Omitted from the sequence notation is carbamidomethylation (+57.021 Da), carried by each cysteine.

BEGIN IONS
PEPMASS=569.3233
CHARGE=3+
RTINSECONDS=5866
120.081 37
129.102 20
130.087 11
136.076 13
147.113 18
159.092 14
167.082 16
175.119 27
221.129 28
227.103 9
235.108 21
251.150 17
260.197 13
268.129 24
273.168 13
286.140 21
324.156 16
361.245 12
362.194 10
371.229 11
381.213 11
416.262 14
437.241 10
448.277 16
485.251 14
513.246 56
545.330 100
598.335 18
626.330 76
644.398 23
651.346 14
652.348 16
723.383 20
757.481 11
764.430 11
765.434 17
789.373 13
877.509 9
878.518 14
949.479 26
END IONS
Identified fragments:
- 120.081: F immonium
- 129.102: y1-H2O
- 130.087: y1-NH3
- 147.113: y1
- 227.103: internal-PE
- 235.108: a2
- 251.150: internal-LH
- 260.197: y2
- 268.129: internal-PST-H2O
- 273.168: y5++
- 286.140: internal-PST
- 324.156: internal-PPE
- 361.245: y3
- 362.194: b6++
- 437.241: internal-LPPE
- 448.277: y4
- 485.251: a4
- 513.246: b4
- 545.330: y5
- 598.335: a5
- 626.330: b5
- 644.398: y6
- 723.383: b6
- 757.481: y7
- 949.479: b8
Top hit: DFLHLPPEIVPSTLK (near certain, 99%)
Chemical formula: C81H128N18O22; Calculated mass: 1704.9451 Da; Explained intensity: 73%; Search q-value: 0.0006; Neutral mass: 1704.948 Da

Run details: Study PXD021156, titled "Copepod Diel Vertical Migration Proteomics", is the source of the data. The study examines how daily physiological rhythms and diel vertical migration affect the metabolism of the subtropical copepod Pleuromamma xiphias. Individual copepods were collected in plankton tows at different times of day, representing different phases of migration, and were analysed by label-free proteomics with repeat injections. Conditions of this sample: organism: Pleuromamma xiphias; material: whole body (single copepod); setting: open ocean, subtropical Atlantic, plankton tow. Protease for the digest: trypsin. Acquisition details: instrument Q Exactive, fragmentation HCD.